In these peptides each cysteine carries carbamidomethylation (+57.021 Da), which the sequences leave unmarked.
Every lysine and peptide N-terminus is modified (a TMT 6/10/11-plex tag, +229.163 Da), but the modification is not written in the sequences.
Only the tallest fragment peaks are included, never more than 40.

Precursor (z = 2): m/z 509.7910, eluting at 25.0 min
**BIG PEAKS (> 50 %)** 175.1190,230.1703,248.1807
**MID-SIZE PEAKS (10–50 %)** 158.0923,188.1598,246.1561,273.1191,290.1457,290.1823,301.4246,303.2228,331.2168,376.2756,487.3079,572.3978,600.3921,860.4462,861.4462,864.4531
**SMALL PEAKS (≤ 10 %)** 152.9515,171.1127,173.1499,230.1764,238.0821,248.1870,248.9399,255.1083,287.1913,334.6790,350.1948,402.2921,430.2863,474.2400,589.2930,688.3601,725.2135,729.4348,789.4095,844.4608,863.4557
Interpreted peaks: 175.1190 (y1) | 290.1457 (y2) | 589.2930 (y5) | 688.3601 (y6) | 331.2168 (b1) | 430.2863 (b2) | 487.3079 (b3) | 600.3921 (b4) | 729.4348 (b5) | 844.4608 (b6) | 158.0923 (y1-NH3) | 273.1191 (y2-NH3) | 303.2228 (a1) | 402.2921 (a2) | 572.3978 (a4) | 171.1127 (internal GL) | 230.1703 (intact tag)
Call: TVGLEDR
Confidence: confident, 99%
Calculated mass: 1017.5658 Da; Precursor error: +1.7 ppm; Bonds covered: 6 of 6; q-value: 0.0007; From protein: Telomerase-binding protein EST1A (Smg6, P61406); Protein positions: 123-129; Taxon: Mus musculus

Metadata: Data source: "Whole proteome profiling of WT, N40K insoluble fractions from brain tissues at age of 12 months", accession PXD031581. This sample is of Mus musculus origin. The digest was prepared with trypsin. Fragmentation was carried out by HCD, with Q Exactive HF as the instrument.